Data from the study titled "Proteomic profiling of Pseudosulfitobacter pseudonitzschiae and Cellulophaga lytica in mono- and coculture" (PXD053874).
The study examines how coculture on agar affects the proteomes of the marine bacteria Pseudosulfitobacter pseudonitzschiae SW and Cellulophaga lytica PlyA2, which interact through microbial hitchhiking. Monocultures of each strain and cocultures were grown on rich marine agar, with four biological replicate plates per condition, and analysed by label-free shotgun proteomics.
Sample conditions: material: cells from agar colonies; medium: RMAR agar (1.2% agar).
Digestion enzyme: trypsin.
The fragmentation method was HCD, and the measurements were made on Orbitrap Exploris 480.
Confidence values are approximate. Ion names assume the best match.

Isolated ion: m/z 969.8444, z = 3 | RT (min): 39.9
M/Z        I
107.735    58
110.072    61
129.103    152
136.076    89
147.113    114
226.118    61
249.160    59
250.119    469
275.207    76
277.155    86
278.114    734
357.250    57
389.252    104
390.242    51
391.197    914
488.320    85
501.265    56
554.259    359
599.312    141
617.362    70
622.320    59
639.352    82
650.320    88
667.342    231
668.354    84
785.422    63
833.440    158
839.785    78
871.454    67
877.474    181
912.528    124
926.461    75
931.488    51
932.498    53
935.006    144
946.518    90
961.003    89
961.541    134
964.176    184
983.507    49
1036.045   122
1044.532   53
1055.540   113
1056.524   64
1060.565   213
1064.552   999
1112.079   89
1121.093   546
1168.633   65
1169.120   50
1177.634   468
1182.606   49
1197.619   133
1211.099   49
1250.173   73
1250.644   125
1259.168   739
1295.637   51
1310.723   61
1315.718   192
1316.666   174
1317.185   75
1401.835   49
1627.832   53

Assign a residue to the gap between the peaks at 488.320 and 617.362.
The residue mass of glutamate (E) is 129.043, which matches the gap of 129.042.

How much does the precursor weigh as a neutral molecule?
2906.511 Da, from (m/z − 1.00728) × 3.

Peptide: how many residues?
A total of 25 residues.

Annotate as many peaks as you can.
[(147.113, "y1 +K"), (275.207, "y2 +K"), (389.252, "y3 +N"), (488.320, "y4 +V"), (617.362, "y5 +E"), (833.440, "y7 +SE"), (946.518, "y8 +L"), (1060.565, "y9 +N"), (1197.619, "y10 +H"), (599.312, "y10^2+"), (1310.723, "y11 +L"), (1627.832, "y14 +STE"), (935.006, "y16^2+ +KL"), (1036.045, "y18^2+ +SD"), (1064.552, "y19^2+ +G"), (1121.093, "y20^2+ +I"), (1177.634, "y21^2+ +L"), (1259.168, "y22^2+ +Y"), (839.785, "y22^3+"), (1315.718, "y23^2+ +I"), (877.474, "y23^3+"), (278.114, "b2 +NY"), (391.197, "b3 +I"), (554.259, "b4 +Y"), (667.342, "b5 +L"), (129.103, "y1-H2O"), (983.507, "y17-H2O^2+"), (1055.540, "y19-H2O^2+"), (1112.079, "y20-H2O^2+"), (1168.633, "y21-H2O^2+"), (1169.120, "y21-NH3^2+"), (1250.173, "y22-H2O^2+"), (1250.644, "y22-NH3^2+"), (650.320, "b5-NH3"), (250.119, "a2"), (639.352, "a5"), (964.176, "p-NH3^3+"), (249.160, "internal YI-CO"), (277.155, "internal YI"), (390.242, "internal IYL"), (110.072, "immonium H"), (136.076, "immonium Y")]

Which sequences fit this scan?
NYIYLIGSDKLSTELHNLSEEVNKK
Match confidence: 0.99